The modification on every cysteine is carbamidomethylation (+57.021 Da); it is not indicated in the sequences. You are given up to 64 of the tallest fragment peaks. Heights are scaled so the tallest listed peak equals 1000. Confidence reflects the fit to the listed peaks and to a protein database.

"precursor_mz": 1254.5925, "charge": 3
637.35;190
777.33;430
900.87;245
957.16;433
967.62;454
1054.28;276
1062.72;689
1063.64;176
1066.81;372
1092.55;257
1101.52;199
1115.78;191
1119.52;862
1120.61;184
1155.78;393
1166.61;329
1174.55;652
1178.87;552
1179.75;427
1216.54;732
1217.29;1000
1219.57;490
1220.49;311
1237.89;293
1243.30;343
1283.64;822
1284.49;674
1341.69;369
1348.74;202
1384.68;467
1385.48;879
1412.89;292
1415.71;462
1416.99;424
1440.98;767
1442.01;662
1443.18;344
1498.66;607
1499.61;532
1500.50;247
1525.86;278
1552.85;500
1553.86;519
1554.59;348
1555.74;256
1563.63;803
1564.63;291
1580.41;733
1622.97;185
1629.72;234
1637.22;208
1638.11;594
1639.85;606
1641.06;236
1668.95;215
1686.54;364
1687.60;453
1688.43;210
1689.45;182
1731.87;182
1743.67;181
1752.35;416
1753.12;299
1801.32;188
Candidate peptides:
#1 NNASTDYDLSDKSIN(+0.98)PLGGFVHYGEVTNDFVMLK (confidence 35%)
#2 NNASTDYDLSDKSINPLGGFVHYGEVTN(+0.98)DFVMLK (confidence 10%)
#3 another sequence or form (confidence 55%)
Peaks accounted for for the leading candidate: 637.35 y5 | 957.16 y17²⁺ | 967.62 y8 | 1054.28 y28³⁺ | 1066.81 y9 | 1092.55 y29³⁺ | 1119.52 y20²⁺ | 1178.87 y32³⁺ | 1219.57 y22²⁺ | 1283.64 y23²⁺ | 1348.74 b25²⁺ | 1384.68 y25²⁺ | 1415.71 y12 | 1498.66 y27²⁺ | 1552.85 y13 | 1553.86 y13 iso1 | 1563.63 b29²⁺ | 1580.41 y28²⁺ | 1637.22 b30²⁺ | 1638.11 y29²⁺ | 1639.85 b15 | 1686.54 b31²⁺ | 1731.87 y31²⁺

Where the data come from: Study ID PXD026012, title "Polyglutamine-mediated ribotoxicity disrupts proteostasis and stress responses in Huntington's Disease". The study covers Homo sapiens and Mus musculus. Sample details: method: CID, ion trap MS/MS peak list (MaxQuant). Digestion protease: trypsin. Low-resolution MS/MS; allow 0.5 m/z on fragment masses.